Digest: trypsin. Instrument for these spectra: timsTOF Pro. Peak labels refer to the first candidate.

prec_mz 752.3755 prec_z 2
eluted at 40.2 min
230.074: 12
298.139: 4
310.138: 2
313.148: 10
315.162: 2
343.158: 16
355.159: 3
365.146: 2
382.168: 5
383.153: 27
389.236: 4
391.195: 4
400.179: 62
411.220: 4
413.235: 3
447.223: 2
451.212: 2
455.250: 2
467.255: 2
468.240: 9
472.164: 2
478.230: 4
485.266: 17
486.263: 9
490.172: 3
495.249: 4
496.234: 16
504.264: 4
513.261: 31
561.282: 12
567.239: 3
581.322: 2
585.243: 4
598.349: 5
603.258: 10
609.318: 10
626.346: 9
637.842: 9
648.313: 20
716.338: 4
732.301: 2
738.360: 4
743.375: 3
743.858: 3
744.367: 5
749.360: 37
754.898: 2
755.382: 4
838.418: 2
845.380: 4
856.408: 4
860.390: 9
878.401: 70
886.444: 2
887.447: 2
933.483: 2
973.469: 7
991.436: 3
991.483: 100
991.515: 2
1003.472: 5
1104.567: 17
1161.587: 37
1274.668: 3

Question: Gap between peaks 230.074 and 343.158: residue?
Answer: The gap comes to 113.084. The residue that fits is leucine or isoleucine (L/I), residue mass 113.084.

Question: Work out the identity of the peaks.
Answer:
- y3 +IEK, 389.236
- y4 +D, 504.264
- y5 +G, 561.282
- y6 +S, 648.313
- y7 +T, 749.360
- y8 +E, 878.401
- y9 +I, 991.483
- y10 +I, 1104.567
- y11 +G, 1161.587
- y12 +L, 1274.668
- y12^2, 637.842
- b2 +DN, 230.074
- b3 +L, 343.158
- b4 +G, 400.179
- b5 +I, 513.261
- b6 +I, 626.346
- b7 +E, 755.382
- y8-H2O, 860.390
- y9-H2O, 973.469
- b4-H2O, 382.168
- b4-NH3, 383.153
- b5-H2O, 495.249
- b5-NH3, 496.234
- b6-NH3, 609.318
- b7-NH3, 738.360
- b8-H2O, 838.418
- a3, 315.162
- a5, 485.266
- a6, 598.349
- prec-H2O^2, 743.375
- prec-NH3^2, 743.858
- internal GIIE, 413.235

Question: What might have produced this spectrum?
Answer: {"DNLGIIETSGDIEK": 0.99}

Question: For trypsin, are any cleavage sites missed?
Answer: None.

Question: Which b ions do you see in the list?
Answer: b2, b3, b4, b5, b6 and b7.